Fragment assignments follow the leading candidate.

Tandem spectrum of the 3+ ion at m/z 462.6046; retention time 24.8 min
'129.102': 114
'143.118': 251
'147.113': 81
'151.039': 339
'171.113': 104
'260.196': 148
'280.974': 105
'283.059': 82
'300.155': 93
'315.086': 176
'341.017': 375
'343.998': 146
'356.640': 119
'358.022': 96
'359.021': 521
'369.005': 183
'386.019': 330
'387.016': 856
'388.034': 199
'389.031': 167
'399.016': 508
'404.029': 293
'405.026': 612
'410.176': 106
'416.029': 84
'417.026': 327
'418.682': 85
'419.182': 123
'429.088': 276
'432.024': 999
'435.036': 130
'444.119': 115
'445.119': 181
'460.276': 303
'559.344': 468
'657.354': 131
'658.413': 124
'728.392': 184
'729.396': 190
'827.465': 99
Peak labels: 147.113 = y1 | 260.196 = y2 | 460.276 = y4 | 559.344 = y5 | 658.413 = y6 | 171.113 = b2 | 657.354 = b7 | 728.392 = b8 | 827.465 = b9 | 129.102 = y1-18 | 143.118 = a2
Proposed peptide: GIDKATAAVVAELK (prob. 0.99)
Chemical formula: C61H108N16O20; Monoisotopic mass: 1384.7926 Da; Explained intensity: 20%; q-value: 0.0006; Precursor neutral mass: 1384.792 Da; Order not shown by the fragments: G1-I2, D3-A7, A11-E12

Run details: Conditions of this sample: material: biological traces on historical clothing; extract: SDS-PAGE single band, trypsin digest. Digestion: trypsin. Tandem mass spectra were obtained on Orbitrap Astral.